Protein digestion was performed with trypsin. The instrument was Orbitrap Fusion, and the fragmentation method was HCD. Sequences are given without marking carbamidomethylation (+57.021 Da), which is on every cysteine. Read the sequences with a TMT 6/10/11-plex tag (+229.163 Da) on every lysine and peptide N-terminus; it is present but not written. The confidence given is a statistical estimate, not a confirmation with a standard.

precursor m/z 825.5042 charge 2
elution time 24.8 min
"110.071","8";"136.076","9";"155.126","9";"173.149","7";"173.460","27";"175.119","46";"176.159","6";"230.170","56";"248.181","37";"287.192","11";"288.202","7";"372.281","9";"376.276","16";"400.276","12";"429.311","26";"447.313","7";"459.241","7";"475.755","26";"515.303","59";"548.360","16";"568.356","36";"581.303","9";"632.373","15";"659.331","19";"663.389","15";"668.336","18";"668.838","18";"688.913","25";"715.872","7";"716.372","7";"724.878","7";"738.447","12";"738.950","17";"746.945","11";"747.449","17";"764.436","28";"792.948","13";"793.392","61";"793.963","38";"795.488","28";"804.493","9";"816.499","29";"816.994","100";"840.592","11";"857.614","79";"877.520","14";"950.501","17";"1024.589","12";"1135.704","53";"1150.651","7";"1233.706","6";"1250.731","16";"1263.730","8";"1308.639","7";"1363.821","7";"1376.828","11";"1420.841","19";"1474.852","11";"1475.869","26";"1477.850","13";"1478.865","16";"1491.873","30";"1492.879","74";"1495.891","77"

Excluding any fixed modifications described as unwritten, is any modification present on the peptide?
The answer is no.

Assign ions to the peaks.
136.08 is imm Y | 175.12 is y1 | 230.17 is tag ion | 287.19 is b1 | 372.28 is a2 | 400.28 is b2 | 429.31 is y5^2+ | 515.30 is b3 | 568.36 is y7^2+ | 632.37 is b7^2+ | 688.91 is b8^2+ | 738.45 is b9^2+ | 738.95 is b9^2+ 13C | 793.39 is b5 | 816.50 is precursor-H2O^2+ | 816.99 is precursor-NH3^2+ | 840.59 is y5-NH3 | 857.61 is y5 | 1135.70 is y7 | 1150.65 is b6 | 1233.71 is y8-NH3 | 1250.73 is y8 | 1263.73 is b7 | 1363.82 is y9 | 1376.83 is b8

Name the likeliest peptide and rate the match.
GIDYDKLIVR
Conf.: 99%

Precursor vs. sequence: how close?
With a calculated m/z of 825.5032, the error comes to +1.2 ppm.

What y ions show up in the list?
y1, y5, y7, y8 and y9.

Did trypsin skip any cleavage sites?
missed=1; after K6.

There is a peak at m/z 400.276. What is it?
The peak at m/z 400.276 belongs to b2, i.e. the first 2 residues (GI), charge 1+.